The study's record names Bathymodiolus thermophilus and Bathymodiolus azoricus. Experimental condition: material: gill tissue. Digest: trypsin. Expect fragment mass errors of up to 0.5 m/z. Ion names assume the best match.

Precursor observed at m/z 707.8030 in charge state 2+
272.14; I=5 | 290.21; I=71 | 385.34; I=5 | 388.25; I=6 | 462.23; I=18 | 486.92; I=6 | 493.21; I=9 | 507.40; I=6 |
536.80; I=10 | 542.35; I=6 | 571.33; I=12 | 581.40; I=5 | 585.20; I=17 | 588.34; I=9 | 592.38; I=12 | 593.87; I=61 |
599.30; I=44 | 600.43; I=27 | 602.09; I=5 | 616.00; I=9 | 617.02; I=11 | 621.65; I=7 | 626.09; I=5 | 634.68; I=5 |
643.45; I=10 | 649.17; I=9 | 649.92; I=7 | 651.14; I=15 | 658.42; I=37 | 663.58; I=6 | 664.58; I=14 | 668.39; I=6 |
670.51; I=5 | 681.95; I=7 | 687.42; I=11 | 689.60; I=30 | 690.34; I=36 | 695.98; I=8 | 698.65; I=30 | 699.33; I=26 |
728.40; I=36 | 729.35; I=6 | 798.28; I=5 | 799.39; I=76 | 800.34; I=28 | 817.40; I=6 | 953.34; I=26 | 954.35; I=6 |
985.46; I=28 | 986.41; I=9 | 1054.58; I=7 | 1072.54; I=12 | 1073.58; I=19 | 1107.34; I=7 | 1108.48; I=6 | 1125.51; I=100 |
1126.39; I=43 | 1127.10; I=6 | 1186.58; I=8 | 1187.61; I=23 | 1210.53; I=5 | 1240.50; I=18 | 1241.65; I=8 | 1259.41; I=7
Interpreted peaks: y(2) (290.21), y(4) (462.23), y(5) (599.30), y(6) (728.40), y(7) (799.39), y(8) (985.46), y(8)++ (493.21), y(9) (1072.54), y(9)++ (536.80), y(10) (1186.58), y(10)++ (593.87), y(11)++ (658.42), b(6) (687.42), b(8) (953.34), b(10) (1125.51), b(11) (1240.50), y(2)-H2O (272.14), y(3)-NH3 (388.25), y(5)-H2O (581.40), y(9)-H2O (1054.58), a(5) (588.34), parent-H2O++ (698.65), y(6) 13C (729.35), y(7) 13C (800.34), b(8) 13C (954.35), y(8) 13C (986.41), b(10) 13C (1126.39), b(11) 13C (1241.65)
Match: VENSWAEHGDDR
How sure: firm
Other candidates: n/a
Elemental formula: C58H83N19O23; Theoretical neutral mass: 1413.5909 Da; Error: +0.4 ppm; Intensity explained: 65%; Cleavages seen: 10 of 11; Neutral mass: 1413.591 Da; Residues the ladder does not order: G9-D10